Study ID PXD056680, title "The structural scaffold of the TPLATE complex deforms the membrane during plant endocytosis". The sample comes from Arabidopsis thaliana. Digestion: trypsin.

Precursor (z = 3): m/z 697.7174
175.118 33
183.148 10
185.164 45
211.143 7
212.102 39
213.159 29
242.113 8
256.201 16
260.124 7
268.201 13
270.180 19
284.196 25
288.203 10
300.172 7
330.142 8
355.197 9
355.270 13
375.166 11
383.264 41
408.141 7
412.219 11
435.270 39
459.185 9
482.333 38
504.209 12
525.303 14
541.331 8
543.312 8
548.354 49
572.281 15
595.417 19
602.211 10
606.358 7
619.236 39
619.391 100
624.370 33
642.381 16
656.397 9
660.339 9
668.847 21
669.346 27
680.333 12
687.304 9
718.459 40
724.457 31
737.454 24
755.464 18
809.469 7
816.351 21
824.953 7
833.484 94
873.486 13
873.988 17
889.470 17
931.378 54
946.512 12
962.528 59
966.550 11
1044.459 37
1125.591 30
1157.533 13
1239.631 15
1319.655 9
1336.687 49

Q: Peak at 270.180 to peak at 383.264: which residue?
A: The gap amounts to 113.084; the matching residue is leucine or isoleucine (L/I) at residue mass 113.084.

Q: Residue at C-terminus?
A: It is arginine (R).

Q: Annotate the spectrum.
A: y1 = 175.118 | internal LP-CO = 183.148 | a2 = 185.164 | internal LP = 211.143 | internal PN = 212.102 | b2 = 213.159 | internal SAT-H2O = 242.113 | internal SAT = 260.124 | b3 = 270.180 | internal VAL = 284.196 | y2 = 288.203 | a4 = 355.270 | internal PNY = 375.166 | b4 = 383.264 | internal YED = 408.141 | y3 = 435.270 | internal PNYE = 504.209 | b6 = 541.331 | y4 = 548.354 | internal PNYED = 619.236 | y5 = 619.391 | b7-H2O = 624.370 | b7 = 642.381 | y11-NH3++ = 660.339 | y11++ = 668.847 | y11++ isotope = 669.346 | y6 = 718.459 | b8-H2O = 737.454 | b8 = 755.464 | y7 = 833.484 | y8 = 962.528 | y9 = 1125.591 | y10 = 1239.631 | y11-NH3 = 1319.655 | y11 = 1336.687

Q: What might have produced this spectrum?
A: LVGLSATLPNYEDVALFLR (strong, 90%)

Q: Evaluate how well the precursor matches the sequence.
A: A theoretical m/z of 697.7210 puts the error at -5.2 ppm.

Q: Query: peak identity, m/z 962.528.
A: m/z 962.528 is labelled y8, which refers to the last 8 residues (EDVALFLR), charge 1+.